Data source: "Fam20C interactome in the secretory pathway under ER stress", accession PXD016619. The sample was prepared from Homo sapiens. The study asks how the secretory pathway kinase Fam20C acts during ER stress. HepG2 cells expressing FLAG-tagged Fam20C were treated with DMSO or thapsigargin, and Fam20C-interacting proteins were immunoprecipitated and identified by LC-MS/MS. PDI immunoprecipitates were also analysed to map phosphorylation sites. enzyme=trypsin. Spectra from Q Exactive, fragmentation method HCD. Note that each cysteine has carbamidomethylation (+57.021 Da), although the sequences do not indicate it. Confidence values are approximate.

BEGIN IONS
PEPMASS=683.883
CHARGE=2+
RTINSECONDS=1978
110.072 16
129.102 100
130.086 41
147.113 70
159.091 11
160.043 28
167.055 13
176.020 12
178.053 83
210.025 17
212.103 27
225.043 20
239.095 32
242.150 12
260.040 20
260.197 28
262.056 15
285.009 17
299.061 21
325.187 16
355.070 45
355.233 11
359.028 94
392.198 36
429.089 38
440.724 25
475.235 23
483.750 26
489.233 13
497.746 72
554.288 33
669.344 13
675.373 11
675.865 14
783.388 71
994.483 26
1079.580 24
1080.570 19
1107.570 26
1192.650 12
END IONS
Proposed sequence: HRFEVNPNLIK
Match probability: 99%
PTMs: none; Chemical formula: C62H99N19O16; Bonds covered: 6 of 10; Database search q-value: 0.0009; Organism: Homo sapiens; Residues the ladder does not order: H1-V5
Marked peaks:
y1+	147.11
y2+	260.20
b5+	669.34
b6+	783.39
b6++	392.20
b7++	440.72
b8+	994.48
b8++	497.75
b9+	1107.57
b9++	554.29
y1-H2O+	129.10
y1-NH3+	130.09
b8-NH3++	489.23
a9+	1079.58
precursor-NH3++	675.37
PNL internal	325.19
immonium H	110.07